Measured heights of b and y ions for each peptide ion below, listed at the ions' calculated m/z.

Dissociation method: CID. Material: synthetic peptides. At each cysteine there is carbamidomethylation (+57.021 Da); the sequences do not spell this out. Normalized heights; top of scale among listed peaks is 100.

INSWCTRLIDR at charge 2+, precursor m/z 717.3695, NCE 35
228.134 <2> <b2>; 290.146 <6> <y2>; 315.166 <5> <b3>; 387.235 <1> <y6^2>; 403.230 <4> <y3>; 459.716 <1> <b7^2>;
467.250 <1> <y7^2>; 501.246 <1> <b4>; 516.258 <14> <b8^2>; 516.314 <14> <y4>; 560.290 <5> <y8^2>; 603.806 <12> <y9^2>;
630.314 <3> <b10^2>; 660.828 <5> <y10^2>; 661.276 <7> <b5>; 762.324 <1> <b6>; 773.463 <4> <y6>; 918.425 <9> <b7>;
933.493 <2> <y7>; 1031.509 <6> <b8>; 1144.593 <13> <b9>; 1259.620 <100> <b10>; 1320.648 <1> <y10>

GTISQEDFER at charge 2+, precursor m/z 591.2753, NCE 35
175.119 <3> <y1>; 272.160 <4> <b3>; 304.162 <11> <y2>; 348.153 <1> <y5^2>; 359.193 <12> <b4>; 412.183 <5> <y6^2>;
451.230 <18> <y3>; 455.699 <9> <y7^2>; 487.251 <12> <b5>; 512.241 <68> <y8^2>; 562.765 <3> <y9^2>; 566.257 <33> <y4>;
616.294 <8> <b6>; 695.299 <64> <y5>; 731.321 <7> <b7>; 823.358 <37> <y6>; 878.389 <7> <b8>; 910.390 <100> <y7>;
1007.432 <7> <b9>; 1023.474 <7> <y8>

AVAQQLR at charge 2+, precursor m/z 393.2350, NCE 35
171.113 <29> <b2>; 175.119 <8> <y1>; 242.150 <8> <b3>; 272.664 <2> <y4^2>; 288.203 <7> <y2>; 308.182 <50> <y5^2>;
357.716 <8> <y6^2>; 370.208 <9> <b4>; 416.262 <16> <y3>; 498.267 <4> <b5>; 544.320 <18> <y4>; 611.351 <5> <b6>;
615.357 <100> <y5>; 714.426 <1> <y6>